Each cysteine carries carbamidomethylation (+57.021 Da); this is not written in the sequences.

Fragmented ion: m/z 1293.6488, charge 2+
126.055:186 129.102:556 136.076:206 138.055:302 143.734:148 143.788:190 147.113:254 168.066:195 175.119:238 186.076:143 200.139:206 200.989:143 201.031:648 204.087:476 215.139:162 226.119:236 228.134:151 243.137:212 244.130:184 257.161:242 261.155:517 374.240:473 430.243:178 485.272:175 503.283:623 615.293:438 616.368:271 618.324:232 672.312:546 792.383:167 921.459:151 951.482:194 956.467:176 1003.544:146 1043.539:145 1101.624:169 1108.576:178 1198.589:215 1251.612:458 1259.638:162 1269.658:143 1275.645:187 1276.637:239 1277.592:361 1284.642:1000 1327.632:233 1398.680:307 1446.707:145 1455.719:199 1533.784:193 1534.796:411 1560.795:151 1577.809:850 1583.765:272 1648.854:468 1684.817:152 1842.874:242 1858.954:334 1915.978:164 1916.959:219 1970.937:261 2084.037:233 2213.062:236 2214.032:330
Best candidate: ELEELGERLEEAGGATSAQIELNK
Est. probability: 0.98
Mass error: +0.4 ppm
Cleavages seen: 16 of 23
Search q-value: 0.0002
Protein's organism: Tenebrio molitor
Peak identities:
| m/z | ion |
|---|---|
| 129.102 | y1-H2O |
| 147.113 | y1 |
| 215.139 | a2 |
| 243.137 | b2 |
| 244.130 | y2-NH3 |
| 261.155 | y2 |
| 374.240 | y3 |
| 485.272 | y4-H2O |
| 503.283 | y4 |
| 616.368 | y5 |
| 792.383 | b15(2+) |
| 956.467 | b8 |
| 1003.544 | y9 |
| 1043.539 | y20(2+) |
| 1198.589 | b10 |
| 1259.638 | y13 |
| 1284.642 | parent-H2O(2+) |
| 1327.632 | b11 |
| 1398.680 | b12 |
| 1455.719 | b13 |
| 1583.765 | b15 |
| 1684.817 | b16 |
| 1842.874 | b18 |
| 1915.978 | y18 |
| 1970.937 | b19 |
| 2084.037 | b20 |
| 2213.062 | b21 |

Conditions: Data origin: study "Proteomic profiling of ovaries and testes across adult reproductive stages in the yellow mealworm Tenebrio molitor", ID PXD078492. The biological material was derived from Tenebrio molitor. Sample conditions: material: ovary; time: 1 days post-eclosion. The protein sample was treated with trypsin for digestion. Precursors were fragmented using HCD; instrument: Q Exactive HF.